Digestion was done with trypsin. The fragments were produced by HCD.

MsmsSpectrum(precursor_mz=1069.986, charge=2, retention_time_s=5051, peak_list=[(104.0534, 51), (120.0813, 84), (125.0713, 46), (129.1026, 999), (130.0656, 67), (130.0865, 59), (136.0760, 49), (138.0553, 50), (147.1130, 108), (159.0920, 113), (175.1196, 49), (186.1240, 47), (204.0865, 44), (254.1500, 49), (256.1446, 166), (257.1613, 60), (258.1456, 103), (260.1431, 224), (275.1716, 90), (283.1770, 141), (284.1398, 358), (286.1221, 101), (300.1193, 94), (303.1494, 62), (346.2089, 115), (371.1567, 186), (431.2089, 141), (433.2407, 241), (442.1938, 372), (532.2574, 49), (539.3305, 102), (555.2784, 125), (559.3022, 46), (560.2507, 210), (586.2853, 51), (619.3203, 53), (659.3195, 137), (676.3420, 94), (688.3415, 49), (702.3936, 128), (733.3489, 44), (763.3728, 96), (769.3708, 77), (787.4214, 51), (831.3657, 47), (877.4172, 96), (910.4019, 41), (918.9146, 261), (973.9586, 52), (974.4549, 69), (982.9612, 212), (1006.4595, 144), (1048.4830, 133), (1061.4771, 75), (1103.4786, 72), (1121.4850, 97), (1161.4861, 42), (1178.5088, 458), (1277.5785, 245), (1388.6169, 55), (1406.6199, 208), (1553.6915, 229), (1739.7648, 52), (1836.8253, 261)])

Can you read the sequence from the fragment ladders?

A precursor at m/z 1069.986 with charge 2+ means a neutral mass of 2137.957 Da.

We read the y series from the C-terminus, starting from water plus a proton (19.018):
y1 147.1130: +128.0952 = K
y2 275.1716: +128.0586 = Q
y3 346.2089: +71.0373 = A
y4 433.2407: +87.0318 = S
y5 619.3203: +186.0796 = W
y6 676.3420: +57.0217 = G
y7 763.3728: +87.0308 = S
y8 877.4172: +114.0444 = N
y9 1006.4595: +129.0423 = E
y10 1121.4850: +115.0255 = D
y11 1178.5088: +57.0238 = G
y12 1277.5785: +99.0697 = V
y13 1406.6199: +129.0414 = E
y14 1553.6915: +147.0716 = F
y15 1739.7648: +186.0733 = W
y16 1836.8253: +97.0605 = P
From the final y ion to the full peptide (MH+): 302.14 = a stretch that the mass alone does not identify

We read the b series from the N-terminus, starting from a proton (1.007):
b? 303.1494: +302.1421 = a stretch that the mass alone does not identify
b? 586.2853: +283.1359 = a gap, perhaps P + W
b? 733.3489: +147.0636 = F

Reading, N- to C-terminus: (302.1421 Da)PWFEVGDENSGWSAQK (unresolved stretches are given as masses).

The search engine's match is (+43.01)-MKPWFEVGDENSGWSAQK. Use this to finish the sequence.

302.1421: (+43.01)-MK, 302.141 by calculation
Its calculated mass is 2137.953 Da, and the precursor gives 2137.957.

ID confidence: 0.99
Peak assignments: 147.11 [y1] | 275.17 [y2] | 346.21 [y3] | 433.24 [y4] | 619.32 [y5] | 676.34 [y6] | 763.37 [y7] | 877.42 [y8] | 1006.46 [y9] | 1121.49 [y10] | 1178.51 [y11] | 1277.58 [y12] | 1406.62 [y13] | 1553.69 [y14] | 1739.76 [y15] | 1836.83 [y16] | 918.91 [y16 2+] | 982.96 [y17 2+] | 303.15 [b2] | 586.29 [b4] | 733.35 [b5] | 129.10 [y1-H2O] | 130.09 [y1-NH3] | 257.16 [y2-H2O] | 258.15 [y2-NH3] | 659.32 [y6-NH3] | 1103.48 [y10-H2O] | 1161.49 [y11-NH3] | 1388.62 [y13-H2O] | 910.40 [y16-NH3 2+] | 973.96 [y17-H2O 2+] | 974.45 [y17-NH3 2+] | 286.12 [b2-NH3] | 1061.48 [parent-NH3 2+] | 256.14 [int PW-CO] | 284.14 [int PW] | 431.21 [int PWF] | 559.30 [int KPWF] | 560.25 [int PWFE] | 104.05 [imm M] | 120.08 [imm F] | 159.09 [imm W]